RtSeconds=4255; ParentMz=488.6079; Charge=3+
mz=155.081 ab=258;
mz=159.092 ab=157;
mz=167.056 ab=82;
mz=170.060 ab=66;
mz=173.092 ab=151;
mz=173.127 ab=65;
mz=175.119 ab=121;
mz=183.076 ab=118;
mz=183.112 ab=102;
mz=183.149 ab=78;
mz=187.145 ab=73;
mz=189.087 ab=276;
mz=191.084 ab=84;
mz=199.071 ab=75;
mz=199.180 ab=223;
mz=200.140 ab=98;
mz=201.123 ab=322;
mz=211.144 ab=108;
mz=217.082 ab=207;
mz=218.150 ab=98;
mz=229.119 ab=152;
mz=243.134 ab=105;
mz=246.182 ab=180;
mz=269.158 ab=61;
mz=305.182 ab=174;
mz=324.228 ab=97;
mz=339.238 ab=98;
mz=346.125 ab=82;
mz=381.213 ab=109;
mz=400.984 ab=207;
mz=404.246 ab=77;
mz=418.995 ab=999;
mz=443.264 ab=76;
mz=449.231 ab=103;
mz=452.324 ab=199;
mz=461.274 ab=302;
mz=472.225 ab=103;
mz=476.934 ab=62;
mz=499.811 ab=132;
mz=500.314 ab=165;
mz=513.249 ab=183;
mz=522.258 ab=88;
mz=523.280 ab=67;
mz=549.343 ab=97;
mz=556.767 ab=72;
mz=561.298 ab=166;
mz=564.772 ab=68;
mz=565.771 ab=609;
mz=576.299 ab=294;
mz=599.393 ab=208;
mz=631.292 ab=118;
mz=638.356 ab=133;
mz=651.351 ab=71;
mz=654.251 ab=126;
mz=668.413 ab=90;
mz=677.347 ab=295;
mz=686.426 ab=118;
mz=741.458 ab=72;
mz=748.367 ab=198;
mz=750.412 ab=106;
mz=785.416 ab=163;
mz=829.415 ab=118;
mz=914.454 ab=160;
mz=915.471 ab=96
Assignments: [(305.18, "y3"), (404.25, "y4"), (461.27, "y5"), (576.30, "y6"), (677.35, "y7"), (339.24, "b3"), (452.32, "b4"), (599.39, "b5"), (686.43, "b6"), (443.26, "y5-H2O"), (218.15, "b4-NH3++"), (668.41, "b6-H2O"), (324.23, "internal PIL")]
Top hit: KPILFSTTDGVGTK (99%)
Formula: C66H110N16O21
Matched intensity: 21%
Bond coverage: 9 of 13
Organism: Aquifex aeolicus
Order not fixed by the main ion series: K1-I3, G12-K14

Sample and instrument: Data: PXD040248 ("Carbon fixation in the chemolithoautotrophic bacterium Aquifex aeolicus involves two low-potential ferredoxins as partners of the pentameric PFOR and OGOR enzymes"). The biological material was derived from Aquifex aeolicus. Recorded for this sample: strain: VF5; material: cells; medium: SME mineral medium with H2/CO2 and thiosulfate; time: late exponential phase; extract: soluble fraction. Proteolysis was carried out with trypsin. The instrument in this experiment was Q Exactive; ions were fragmented by HCD.